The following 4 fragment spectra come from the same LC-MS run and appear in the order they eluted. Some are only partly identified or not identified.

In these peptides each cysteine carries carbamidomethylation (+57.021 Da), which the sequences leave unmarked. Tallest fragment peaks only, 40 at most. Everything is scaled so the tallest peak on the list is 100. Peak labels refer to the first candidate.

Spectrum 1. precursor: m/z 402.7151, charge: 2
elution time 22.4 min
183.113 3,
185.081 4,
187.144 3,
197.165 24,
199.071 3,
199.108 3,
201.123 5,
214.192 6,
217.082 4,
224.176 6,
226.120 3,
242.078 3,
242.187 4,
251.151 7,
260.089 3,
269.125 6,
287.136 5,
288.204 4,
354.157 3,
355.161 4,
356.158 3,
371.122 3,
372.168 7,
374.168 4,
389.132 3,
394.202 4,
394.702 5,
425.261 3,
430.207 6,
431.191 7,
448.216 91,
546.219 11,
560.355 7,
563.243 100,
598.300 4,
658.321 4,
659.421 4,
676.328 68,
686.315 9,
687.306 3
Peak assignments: none
Top candidate: no peptide assigned

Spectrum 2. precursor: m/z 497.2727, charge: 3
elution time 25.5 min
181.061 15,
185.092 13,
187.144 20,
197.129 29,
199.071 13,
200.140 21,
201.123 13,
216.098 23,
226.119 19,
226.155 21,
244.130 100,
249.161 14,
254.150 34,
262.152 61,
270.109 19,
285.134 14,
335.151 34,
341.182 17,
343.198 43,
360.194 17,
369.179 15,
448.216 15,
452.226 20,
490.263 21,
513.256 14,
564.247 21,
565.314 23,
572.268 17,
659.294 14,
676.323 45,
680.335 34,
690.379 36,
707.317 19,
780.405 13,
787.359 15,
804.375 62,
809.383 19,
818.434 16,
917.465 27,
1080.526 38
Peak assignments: none
Top candidate: not identified

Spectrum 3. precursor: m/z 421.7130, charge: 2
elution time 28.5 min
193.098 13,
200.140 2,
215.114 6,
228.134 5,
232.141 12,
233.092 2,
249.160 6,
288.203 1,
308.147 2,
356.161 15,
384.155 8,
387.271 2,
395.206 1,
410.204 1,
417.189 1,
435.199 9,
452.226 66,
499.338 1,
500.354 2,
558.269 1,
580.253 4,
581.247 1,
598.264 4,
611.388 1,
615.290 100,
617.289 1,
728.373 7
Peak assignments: none
Top candidate: not identified

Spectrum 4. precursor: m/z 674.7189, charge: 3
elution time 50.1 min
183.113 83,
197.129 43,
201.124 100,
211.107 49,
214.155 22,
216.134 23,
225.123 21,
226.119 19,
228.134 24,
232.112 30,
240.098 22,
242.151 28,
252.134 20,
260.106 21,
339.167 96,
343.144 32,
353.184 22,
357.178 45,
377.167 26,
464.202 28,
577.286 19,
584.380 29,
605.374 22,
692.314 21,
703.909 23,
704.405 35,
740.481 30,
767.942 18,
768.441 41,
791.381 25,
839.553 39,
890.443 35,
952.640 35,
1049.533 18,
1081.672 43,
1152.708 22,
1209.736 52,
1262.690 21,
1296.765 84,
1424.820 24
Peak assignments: none
Top candidate: not identified

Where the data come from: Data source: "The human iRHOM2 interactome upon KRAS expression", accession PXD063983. The sample analysed here came from Homo sapiens. Anti-HA immunoprecipitation from DDM RIPA lysates; on-bead urea denaturation, TCEP/chloroacetamide, LysC/trypsin digest, HLB desalting; nanoLC C18 50 cm, 60 min gradient, Q Exactive DDA top10 HCD. The sample: material: cells (anti-HA immunoprecipitate); genotype: HA-iRhom2 wild type; treatment: GFP control; medium: DMEM high glucose with 10% FBS; extract: anti-HA pull-down, on-bead tryptic digest. The protease used was trypsin. Measured on Q Exactive (HCD).